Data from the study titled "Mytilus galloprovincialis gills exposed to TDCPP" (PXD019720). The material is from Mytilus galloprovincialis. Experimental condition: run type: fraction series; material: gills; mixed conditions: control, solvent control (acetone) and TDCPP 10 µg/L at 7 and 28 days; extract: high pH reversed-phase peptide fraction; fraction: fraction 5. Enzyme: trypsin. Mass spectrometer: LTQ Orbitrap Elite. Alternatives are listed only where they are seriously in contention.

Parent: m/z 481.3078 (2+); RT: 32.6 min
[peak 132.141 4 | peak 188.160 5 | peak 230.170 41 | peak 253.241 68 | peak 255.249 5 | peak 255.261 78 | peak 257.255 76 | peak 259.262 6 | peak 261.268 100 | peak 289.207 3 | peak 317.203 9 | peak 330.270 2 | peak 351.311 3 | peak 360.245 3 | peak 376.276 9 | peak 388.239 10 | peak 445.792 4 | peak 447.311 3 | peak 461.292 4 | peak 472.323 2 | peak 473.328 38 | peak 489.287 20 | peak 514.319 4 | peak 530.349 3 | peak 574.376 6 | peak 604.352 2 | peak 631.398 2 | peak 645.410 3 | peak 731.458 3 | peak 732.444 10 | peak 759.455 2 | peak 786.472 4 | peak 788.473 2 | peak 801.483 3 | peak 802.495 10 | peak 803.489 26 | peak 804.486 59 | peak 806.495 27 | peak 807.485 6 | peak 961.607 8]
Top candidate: unidentified